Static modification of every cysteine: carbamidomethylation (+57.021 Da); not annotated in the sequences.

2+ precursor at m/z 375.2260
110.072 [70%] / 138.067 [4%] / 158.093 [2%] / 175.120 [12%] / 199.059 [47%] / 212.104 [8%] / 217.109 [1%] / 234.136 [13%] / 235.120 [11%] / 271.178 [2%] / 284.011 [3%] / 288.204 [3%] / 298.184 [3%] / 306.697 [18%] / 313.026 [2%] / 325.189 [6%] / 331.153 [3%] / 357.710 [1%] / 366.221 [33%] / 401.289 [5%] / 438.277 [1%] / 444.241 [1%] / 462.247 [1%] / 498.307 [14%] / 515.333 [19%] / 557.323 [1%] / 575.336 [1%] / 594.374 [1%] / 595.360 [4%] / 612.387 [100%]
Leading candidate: HPNILR
Chance of being right: 0.65
Also possible: HPNLIR - 0.25; HPNIIR - 0.05
The I/L forms fit the peaks equally well.
Precursor neutral mass: 748.437 Da
Peak labels (best match):
* 110.072 = H immonium
* 158.093 = y1-NH3
* 175.120 = y1
* 212.104 = PN internal
* 217.109 = b2-H2O
* 235.120 = b2
* 271.178 = y2-NH3
* 288.204 = y2
* 298.184 = y5-NH3++
* 306.697 = y5++
* 325.189 = PNI internal
* 331.153 = b3-H2O
* 366.221 = prec-H2O++
* 401.289 = y3
* 438.277 = PNIL internal
* 444.241 = b4-H2O
* 462.247 = b4
* 498.307 = y4-NH3
* 515.333 = y4
* 557.323 = b5-H2O
* 575.336 = b5
* 595.360 = y5-NH3
* 612.387 = y5

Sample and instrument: The biological material was derived from Homo sapiens. Digest: trypsin. Note that fragmentation was by HCD.